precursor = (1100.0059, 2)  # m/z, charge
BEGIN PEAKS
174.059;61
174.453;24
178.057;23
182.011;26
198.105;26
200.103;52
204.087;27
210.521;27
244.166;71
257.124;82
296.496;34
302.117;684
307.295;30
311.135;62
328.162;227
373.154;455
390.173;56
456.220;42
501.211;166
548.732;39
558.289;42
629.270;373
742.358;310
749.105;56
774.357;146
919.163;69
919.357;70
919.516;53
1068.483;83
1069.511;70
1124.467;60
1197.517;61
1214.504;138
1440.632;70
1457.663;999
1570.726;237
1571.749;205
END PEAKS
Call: (ac)-MQAQQLPYEFFSEENAPK
Reliability: 99%
Monoisotopic mass: 2197.9990 Da
Error: -0.8 ppm
Share of listed intensity explained: 78%
Cleavages seen: 10 of 17
Source protein: Son of sevenless homolog 1 (SOS1, Q07889)
Neutral mass: 2197.997 Da
Fragment assignments:
m/z 244.166: y2
m/z 558.289: y5
m/z 774.357: y7
m/z 1068.483: y9
m/z 1457.663: y12
m/z 1570.726: y13
m/z 174.059: b1
m/z 302.117: b2
m/z 373.154: b3
m/z 501.211: b4
m/z 629.270: b5
m/z 742.358: b6
m/z 1440.632: y12-NH3
m/z 200.103: QA internal
m/z 257.124: QQ internal
m/z 328.162: QAQ internal
m/z 456.220: QAQQ internal

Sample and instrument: Origin (species): Homo sapiens. Sample details: material: cells; genotype: EGFR S1039A; extract: EGFR immunoprecipitate; method: AP-MS, Q Exactive. Digested with trypsin. The technique used to fragment the peptides was HCD.